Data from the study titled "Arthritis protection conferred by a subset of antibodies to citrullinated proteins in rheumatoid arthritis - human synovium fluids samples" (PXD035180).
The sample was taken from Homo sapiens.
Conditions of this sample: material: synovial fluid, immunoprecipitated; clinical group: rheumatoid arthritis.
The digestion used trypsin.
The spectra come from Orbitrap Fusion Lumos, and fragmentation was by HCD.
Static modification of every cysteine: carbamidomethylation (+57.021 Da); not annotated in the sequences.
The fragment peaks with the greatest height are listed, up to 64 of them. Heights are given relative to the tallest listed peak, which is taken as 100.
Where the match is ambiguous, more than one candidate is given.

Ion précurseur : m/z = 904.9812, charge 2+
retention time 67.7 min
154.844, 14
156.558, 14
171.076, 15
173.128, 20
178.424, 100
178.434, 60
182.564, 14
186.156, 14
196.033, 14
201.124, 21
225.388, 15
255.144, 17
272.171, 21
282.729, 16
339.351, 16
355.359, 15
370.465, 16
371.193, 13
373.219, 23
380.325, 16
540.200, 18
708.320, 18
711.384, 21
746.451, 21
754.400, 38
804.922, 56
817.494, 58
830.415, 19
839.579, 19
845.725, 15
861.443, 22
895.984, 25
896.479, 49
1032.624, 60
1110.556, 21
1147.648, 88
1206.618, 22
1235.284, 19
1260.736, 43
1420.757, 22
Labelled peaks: y2 +PR 272.171 | y3 +T 373.219 | y6 +FLL 746.451 | y7 +A 817.494 | y9 +SK 1032.624 | y10 +D 1147.648 | y11 +L 1260.736 | y12 +C 1420.757 | y13++ +S 754.400 | y14++ +T 804.922 | b2 +SL 201.124 | y2-NH3 255.144 | b4-H2O 371.193 | a2 173.128 | precursor-H2O++ 895.984 | precursor-NH3++ 896.479
Plausible peptides:
1. SLTSCLDSKAFLLTPR | very strong, 99%
Formula: C79H133N21O25S
Calculated monoisotopic mass: 1807.9502 Da
Explained intensity: 52%
Cleavages seen: 10 of 15
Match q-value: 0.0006
Protein's organism: Homo sapiens
Measured neutral mass: 1807.948 Da
Residues whose order the peaks leave open: S1-L2, S8-K9, F11-L13, P15-R16